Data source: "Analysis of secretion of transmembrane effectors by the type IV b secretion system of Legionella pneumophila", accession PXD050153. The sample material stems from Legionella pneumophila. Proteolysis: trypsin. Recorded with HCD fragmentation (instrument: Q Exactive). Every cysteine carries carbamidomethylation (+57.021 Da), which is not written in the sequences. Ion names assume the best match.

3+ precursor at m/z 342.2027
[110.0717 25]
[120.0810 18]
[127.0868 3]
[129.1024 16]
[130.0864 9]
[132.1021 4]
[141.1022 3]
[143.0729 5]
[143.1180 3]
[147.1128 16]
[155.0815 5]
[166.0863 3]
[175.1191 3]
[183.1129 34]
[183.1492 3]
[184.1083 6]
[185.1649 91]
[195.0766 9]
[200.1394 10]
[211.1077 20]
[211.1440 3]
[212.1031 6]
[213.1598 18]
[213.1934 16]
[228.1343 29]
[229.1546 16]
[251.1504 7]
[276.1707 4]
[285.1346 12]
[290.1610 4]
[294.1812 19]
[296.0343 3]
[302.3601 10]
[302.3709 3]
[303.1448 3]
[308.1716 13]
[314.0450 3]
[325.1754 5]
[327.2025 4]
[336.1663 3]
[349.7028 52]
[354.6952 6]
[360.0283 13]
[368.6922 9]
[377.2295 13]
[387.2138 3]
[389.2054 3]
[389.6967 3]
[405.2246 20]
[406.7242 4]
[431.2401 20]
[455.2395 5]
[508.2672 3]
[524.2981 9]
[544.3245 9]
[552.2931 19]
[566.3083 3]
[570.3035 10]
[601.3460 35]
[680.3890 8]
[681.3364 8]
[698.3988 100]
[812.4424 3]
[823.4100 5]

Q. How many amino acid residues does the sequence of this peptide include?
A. It has 9 residues.

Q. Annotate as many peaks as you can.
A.
ion	m/z
y1	147.11
y2	294.18
y3	431.24
y4	544.32
y5	601.35
y6	698.40
y6++	349.70
y7	812.44
y7++	406.72
b2	213.16
b3	327.20
y1-H2O	129.10
y1-NH3	130.09
y2-H2O	276.17
a2	185.16
internal-PG-CO	127.09
internal-PG	155.08
internal-NP-CO	184.11
internal-LN-CO	200.14
internal-NP	212.10
internal-LN	228.13
internal-LH	251.15
internal-HF	285.13
internal-GLH	308.17
internal-PGLH	405.22
internal-GLHF	455.24
internal-PGLHF	552.29
Imm-H	110.07
Imm-F	120.08

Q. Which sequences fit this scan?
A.
* VLNPGLHFK, probability 99%

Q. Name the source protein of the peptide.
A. Protein HflC (hflC, A0A2S6FBK2), residues 53 to 61 (shared; other genes: 1).

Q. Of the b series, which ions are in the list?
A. b2 and b3.

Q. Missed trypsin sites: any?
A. No, none.